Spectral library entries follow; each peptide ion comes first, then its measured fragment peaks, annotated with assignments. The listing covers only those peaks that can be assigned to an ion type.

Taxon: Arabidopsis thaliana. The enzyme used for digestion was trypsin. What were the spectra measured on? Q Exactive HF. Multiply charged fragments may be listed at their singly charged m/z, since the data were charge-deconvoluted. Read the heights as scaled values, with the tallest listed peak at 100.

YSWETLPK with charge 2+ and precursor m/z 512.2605
84.0453/4% "imm E-H2O";
84.0812/7% "imm K-NH3";
86.0970/37% "imm L/I";
102.0550/5% "imm E";
129.1024/13% "y1-H2O";
130.0866/7% "y1-NH3";
136.0757/100% "imm Y";
147.1128/11% "y1";
159.0917/21% "imm W";
223.1079/30% "a2";
226.1558/5% "y2-H2O";
244.1655/37% "y2";
251.1023/13% "b2";
357.2498/4% "y3";
417.1766/3% "int(WET)";
458.2973/7% "y4";
504.2072/3% "int(SWET)";
587.3400/12% "y5";
756.3906/9% "y6-NH3";
773.4182/21% "y6";
860.4552/19% "y7"
Reliability: secure